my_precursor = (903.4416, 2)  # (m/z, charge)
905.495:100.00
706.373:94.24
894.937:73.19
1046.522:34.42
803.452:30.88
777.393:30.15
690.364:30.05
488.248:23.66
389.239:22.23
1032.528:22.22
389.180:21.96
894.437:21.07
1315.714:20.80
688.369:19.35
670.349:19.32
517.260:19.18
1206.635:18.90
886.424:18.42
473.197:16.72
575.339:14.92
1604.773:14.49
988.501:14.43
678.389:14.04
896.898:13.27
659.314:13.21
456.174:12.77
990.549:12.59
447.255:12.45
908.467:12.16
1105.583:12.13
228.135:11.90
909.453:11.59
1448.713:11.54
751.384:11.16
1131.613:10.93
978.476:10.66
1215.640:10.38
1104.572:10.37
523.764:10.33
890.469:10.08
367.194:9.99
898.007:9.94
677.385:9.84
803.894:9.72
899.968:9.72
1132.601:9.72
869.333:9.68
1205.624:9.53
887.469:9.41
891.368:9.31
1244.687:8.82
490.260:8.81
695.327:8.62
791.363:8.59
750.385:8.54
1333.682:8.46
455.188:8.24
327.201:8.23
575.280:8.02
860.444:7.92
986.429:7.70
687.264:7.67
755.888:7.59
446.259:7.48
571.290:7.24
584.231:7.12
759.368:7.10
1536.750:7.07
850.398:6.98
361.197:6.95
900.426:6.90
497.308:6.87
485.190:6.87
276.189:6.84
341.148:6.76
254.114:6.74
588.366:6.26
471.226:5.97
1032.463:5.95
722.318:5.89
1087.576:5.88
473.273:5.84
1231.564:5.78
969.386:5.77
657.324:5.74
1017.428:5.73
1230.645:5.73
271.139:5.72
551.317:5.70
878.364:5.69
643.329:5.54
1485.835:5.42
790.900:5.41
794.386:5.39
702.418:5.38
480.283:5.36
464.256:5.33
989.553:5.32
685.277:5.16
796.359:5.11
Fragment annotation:
254.114  b3-NH3+
271.139  b3+
341.148  b4-NH3+
389.239  y3+
455.188  b5-H2O+
456.174  b5-NH3+
473.197  b5+
575.339  y5+
584.231  b6-NH3+
685.277  b7-NH3+
690.364  y6+
759.368  y14-H2O++
803.452  y7+
803.894  y15++
894.437  precursor-H2O++
894.937  precursor-NH3++
989.553  y9+
1104.572  y10+
1105.583  y10+ isotope
1205.624  y11+
1333.682  y12+
1448.713  y13+
Interpretation: QAASDQTDSVIDSVLEK
Assignment confidence: about even, 50%
Other possibilities: QAASDQTDSVLDSVLEK [about even, 50%]

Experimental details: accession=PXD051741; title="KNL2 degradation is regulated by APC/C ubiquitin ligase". Sample species: Arabidopsis thaliana. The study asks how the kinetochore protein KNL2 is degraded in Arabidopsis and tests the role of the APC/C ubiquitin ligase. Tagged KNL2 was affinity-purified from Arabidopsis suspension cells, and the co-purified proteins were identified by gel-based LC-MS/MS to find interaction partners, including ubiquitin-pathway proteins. Conditions of this sample: extract: IgG bead affinity purification, in-gel tryptic digest. Protease used: trypsin. Mass spectrometer: maXis.